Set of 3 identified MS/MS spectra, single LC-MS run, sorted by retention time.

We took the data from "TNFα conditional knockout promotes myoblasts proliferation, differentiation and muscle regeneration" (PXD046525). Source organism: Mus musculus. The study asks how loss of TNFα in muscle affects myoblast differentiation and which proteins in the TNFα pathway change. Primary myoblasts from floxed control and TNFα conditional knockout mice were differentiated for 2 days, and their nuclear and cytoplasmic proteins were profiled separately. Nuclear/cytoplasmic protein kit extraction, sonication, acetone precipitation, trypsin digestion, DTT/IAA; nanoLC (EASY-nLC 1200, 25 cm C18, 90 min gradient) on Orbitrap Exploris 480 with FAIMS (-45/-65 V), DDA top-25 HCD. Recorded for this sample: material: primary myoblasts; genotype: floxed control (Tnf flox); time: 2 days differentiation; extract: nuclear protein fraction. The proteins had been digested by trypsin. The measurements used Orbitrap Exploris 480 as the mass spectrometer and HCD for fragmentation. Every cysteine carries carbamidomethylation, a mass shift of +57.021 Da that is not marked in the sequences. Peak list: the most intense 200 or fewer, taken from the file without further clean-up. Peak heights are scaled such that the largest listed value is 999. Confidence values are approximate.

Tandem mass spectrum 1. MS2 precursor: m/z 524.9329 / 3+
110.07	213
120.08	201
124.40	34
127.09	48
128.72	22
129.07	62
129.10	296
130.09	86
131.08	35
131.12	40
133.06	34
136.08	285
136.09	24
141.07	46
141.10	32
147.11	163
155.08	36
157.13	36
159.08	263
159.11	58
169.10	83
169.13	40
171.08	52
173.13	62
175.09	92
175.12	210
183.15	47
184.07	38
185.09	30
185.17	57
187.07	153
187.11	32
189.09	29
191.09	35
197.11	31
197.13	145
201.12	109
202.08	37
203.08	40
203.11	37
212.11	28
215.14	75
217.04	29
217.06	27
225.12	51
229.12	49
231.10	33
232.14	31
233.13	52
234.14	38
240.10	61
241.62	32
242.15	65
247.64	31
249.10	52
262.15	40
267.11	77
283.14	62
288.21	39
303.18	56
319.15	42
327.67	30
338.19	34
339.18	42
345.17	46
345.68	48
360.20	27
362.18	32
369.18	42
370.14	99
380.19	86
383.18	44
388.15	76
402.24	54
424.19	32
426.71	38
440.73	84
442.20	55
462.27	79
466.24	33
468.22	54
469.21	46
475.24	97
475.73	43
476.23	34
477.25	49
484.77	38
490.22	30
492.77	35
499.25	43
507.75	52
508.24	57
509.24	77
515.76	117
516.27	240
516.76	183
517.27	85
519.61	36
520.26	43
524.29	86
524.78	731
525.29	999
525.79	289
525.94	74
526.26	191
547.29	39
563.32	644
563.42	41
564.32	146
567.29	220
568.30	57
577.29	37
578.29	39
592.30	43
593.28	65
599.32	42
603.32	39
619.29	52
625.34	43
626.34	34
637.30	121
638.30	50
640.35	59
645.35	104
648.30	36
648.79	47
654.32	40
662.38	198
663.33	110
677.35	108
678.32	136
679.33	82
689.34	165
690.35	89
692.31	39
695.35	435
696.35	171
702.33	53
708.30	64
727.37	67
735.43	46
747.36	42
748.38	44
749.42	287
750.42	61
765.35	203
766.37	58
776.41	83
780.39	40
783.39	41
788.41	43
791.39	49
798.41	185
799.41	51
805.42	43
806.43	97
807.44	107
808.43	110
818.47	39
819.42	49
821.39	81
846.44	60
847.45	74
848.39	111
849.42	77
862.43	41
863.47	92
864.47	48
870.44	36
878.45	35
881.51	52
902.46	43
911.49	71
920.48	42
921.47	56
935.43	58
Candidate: EHIEQQIQTYQR
Match probability: 0.99
Ions assigned:
ion	m/z
imm. H	110.07
imm. Y	136.08
y1	175.12
b2-H2O	249.10
b2	267.11
y2	303.18
b5++	319.15
y5-H2O++	339.18
b3-H2O	362.18
b3	380.19
b6++	383.18
y3	466.24
b4	509.24
y4	567.29
y4 13C	568.30
b5-H2O	619.29
b5	637.30
b5 13C	638.30
y5-H2O	677.35
y5-NH3	678.32
y5-NH3 13C	679.33
y5	695.35
y5 13C	696.35
b6	765.35
y6	808.43
b7	878.45

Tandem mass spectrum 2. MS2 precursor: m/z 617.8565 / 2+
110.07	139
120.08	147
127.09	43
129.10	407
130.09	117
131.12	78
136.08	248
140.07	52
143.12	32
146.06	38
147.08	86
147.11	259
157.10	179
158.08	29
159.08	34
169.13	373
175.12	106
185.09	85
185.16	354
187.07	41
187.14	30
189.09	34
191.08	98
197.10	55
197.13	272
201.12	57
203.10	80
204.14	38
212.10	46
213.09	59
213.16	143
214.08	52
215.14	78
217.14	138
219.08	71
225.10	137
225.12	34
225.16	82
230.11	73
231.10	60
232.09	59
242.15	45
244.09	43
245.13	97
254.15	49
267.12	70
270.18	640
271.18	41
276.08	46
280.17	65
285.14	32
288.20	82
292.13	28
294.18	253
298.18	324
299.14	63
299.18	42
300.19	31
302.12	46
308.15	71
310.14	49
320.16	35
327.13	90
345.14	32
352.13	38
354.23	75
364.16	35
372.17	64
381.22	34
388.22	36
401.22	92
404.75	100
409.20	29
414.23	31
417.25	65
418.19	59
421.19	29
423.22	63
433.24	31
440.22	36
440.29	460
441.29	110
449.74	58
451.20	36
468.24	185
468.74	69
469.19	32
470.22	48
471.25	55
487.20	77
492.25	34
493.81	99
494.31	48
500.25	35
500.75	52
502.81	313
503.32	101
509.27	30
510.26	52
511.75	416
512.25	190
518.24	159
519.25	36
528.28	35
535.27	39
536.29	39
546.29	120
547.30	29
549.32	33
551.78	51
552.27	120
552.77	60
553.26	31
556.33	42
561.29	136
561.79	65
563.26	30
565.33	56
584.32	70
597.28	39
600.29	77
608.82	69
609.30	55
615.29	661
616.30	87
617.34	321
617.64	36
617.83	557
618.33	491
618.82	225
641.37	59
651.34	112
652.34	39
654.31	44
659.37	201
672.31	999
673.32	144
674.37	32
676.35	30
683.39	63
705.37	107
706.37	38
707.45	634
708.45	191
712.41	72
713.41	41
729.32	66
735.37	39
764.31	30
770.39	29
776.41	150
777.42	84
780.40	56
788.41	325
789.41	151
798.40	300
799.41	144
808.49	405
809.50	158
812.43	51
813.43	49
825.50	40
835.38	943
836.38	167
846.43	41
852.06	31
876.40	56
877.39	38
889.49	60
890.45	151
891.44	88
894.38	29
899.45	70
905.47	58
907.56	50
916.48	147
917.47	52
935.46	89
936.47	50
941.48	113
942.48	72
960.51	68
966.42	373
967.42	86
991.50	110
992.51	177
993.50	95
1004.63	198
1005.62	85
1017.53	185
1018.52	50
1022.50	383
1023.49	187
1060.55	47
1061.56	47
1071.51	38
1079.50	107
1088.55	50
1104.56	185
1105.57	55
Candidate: ETPVTPAVPPVK
Match probability: 0.90
Ions assigned:
ion	m/z
y1-H2O	129.10
y1-NH3	130.09
y1	147.11
a2	203.10
b2-H2O	213.09
b2	231.10
b3-H2O	310.14
y7++	354.23
y8++	404.75
b4-H2O	409.20
y4	440.29
y4 13C	441.29
y10-H2O++	493.81
y10-H2O++ 13C	494.31
y10++	502.81
y10++ 13C	503.32
b5-H2O	510.26
b5	528.28
y7	707.45
y7 13C	708.45
y8	808.49
y8 13C	809.50
y9	907.56
y10	1004.63

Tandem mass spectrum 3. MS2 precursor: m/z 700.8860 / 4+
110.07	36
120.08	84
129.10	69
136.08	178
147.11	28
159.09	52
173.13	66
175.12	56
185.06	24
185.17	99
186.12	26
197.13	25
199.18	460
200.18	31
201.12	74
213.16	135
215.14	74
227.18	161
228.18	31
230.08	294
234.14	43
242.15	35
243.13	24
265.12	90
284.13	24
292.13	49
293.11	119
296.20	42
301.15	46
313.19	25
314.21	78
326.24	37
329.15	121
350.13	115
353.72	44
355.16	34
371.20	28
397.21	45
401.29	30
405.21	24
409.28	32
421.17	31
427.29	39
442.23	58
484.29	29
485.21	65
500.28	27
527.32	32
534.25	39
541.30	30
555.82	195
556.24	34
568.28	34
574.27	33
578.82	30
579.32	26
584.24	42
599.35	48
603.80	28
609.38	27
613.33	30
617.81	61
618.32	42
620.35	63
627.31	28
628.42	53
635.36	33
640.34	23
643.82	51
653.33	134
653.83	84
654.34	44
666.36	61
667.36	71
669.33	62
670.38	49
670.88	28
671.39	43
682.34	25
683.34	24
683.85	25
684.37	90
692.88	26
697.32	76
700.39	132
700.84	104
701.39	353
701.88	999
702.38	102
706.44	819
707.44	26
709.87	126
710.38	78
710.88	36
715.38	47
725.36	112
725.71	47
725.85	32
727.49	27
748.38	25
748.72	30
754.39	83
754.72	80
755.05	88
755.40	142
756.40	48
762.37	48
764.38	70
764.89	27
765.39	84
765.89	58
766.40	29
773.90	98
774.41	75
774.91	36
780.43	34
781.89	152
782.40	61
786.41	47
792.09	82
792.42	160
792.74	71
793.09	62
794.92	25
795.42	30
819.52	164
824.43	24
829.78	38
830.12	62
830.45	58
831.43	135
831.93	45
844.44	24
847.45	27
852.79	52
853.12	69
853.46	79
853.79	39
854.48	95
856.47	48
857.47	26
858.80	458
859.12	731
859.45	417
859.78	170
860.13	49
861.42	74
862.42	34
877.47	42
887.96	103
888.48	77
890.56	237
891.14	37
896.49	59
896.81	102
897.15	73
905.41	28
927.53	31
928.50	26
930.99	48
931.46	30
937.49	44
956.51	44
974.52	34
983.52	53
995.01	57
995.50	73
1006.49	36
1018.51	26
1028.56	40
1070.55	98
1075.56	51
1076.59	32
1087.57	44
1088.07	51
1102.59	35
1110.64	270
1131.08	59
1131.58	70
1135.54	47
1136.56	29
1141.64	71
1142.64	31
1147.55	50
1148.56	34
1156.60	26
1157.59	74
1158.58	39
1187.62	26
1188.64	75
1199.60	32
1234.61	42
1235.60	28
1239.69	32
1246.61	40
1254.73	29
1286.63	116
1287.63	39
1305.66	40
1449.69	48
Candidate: IISLLSGKEEAIQLAVEELHQQHSK
Match probability: 0.99
Ions assigned:
ion	m/z
imm. H	110.07
y1-H2O	129.10
y1	147.11
a2	199.18
a2 13C	200.18
b2	227.18
b2 13C	228.18
y2	234.14
b3-H2O	296.20
int. AIQ	313.19
b3	314.21
y3	371.20
b4-H2O	409.28
b4	427.29
int. EAIQ	442.23
y9++	568.28
y10++	617.81
y10++ 13C	618.32
y5	627.31
y11++	653.33
y11++ 13C	653.83
y11++ 13C2	654.34
y12++	709.87
y12++ 13C	710.38
y12++ 13C2	710.88
y20+++	754.39
y20+++ 13C	754.72
y20+++ 13C2	755.05
y6	764.38
y13-NH3++	765.39
y13-NH3++ 13C	765.89
y13-NH3++ 13C2	766.40
y13++	773.90
y13++ 13C	774.41
y13++ 13C2	774.91
y21+++	792.09
y21+++ 13C	792.42
y22+++	829.78
y22+++ 13C	830.12
y22+++ 13C2	830.45
b23+++	856.47
y23+++	858.80
y23+++ 13C	859.12
y23+++ 13C2	859.45
y23+++ 13C3	859.78
y7	877.47
y24+++	896.49
y17++	995.01
y17++ 13C	995.50
y8	1006.49
y19++	1087.57
y19++ 13C	1088.07
y20++	1131.08
y20++ 13C	1131.58
y9	1135.54
b11	1141.64
b11 13C	1142.64
y21++	1187.62
y10	1234.61
b12	1254.73
y11	1305.66